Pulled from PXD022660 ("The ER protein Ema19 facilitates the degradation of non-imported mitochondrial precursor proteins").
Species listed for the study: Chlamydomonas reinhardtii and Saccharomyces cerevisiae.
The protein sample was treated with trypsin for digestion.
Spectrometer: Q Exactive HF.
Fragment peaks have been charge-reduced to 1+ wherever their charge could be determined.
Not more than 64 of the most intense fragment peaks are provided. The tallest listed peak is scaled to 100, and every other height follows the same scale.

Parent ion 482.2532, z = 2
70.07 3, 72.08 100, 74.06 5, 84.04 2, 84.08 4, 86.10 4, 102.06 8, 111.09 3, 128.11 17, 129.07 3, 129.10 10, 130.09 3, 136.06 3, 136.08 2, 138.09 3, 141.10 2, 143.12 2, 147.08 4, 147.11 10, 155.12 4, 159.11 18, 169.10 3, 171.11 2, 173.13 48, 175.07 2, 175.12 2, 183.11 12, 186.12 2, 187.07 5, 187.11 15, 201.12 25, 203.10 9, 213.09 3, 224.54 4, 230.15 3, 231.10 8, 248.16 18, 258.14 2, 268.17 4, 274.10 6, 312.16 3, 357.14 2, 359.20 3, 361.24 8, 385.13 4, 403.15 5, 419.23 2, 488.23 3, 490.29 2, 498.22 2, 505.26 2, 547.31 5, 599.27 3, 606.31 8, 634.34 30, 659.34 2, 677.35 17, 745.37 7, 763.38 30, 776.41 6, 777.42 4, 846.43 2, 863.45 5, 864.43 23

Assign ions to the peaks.
147.11  y1
248.16  y2
361.24  y3
490.29  y4
547.31  y5
634.34  y6
763.38  y7
864.43  y8
201.12  b2
129.10  y1-18
130.09  y1-17
230.15  y2-18
745.37  y7-18
846.43  y8-18
183.11  b2-18
312.16  b3-18
173.13  a2
187.07  internal GE
203.10  internal TE-28
213.09  internal TE-18
231.10  internal TE
274.10  internal ESG
403.15  internal ESGE
72.08  V immonium
74.06  T immonium
84.04  E-18 immonium
84.08  K-17 immonium
86.10  L/I immonium
102.06  E immonium

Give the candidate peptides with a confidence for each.
VTESGEITK (near certain)

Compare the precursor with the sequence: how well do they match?
The computed m/z is 482.2533; the error is therefore -0.2 ppm.

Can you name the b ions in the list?
b2.

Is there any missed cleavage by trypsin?
Missed cleavages: none.